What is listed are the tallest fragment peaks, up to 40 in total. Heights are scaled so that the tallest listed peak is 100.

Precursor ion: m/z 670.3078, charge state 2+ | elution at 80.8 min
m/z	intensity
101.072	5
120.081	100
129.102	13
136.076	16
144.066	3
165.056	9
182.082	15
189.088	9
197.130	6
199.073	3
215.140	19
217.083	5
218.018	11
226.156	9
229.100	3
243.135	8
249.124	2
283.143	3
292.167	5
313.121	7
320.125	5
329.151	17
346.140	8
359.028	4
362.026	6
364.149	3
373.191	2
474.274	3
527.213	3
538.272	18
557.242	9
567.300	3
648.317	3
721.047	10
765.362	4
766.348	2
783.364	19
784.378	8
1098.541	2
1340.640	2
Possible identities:
- DTFYKQPMFY	0.99
Modified residues: none; Error: +4.2 ppm; Intensity explained: 60%; Backbone bonds with an ion: 6 of 9; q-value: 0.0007; From protein: Lysosomal acid glucosylceramidase (GBA1, P04062); Protein positions: 448-457; Neutral mass: 1338.601 Da
Annotation:
101.072	5	imm Q
120.081	100	imm F
129.102	13	?
136.076	16	imm Y
144.066	3	?
165.056	9	?
182.082	15	y1
189.088	9	a2
197.130	6	?
199.073	3	b2-H2O
215.140	19	?
217.083	5	b2
218.018	11	?
226.156	9	?
229.100	3	internal-PM
243.135	8	?
249.124	2	internal-TF
283.143	3	?
292.167	5	internal-YK
313.121	7	?
320.125	5	?
329.151	17	y2
346.140	8	b3-H2O
359.028	4	?
362.026	6	?
364.149	3	b3
373.191	2	?
474.274	3	?
527.213	3	b4
538.272	18	?
557.242	9	y4
567.300	3	?
648.317	3	?
721.047	10	?
765.362	4	b6-H2O
766.348	2	b6-NH3
783.364	19	b6
784.378	8	?
1098.541	2	?
1340.640	2	?

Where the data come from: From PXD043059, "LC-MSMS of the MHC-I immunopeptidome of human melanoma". In terms of species, the sample is from Homo sapiens. Sample details: extract: MHC class I immunoprecipitated peptides. The peptides under study were measured in the absence of a protease digestion step. The measurements were made on orbitrap.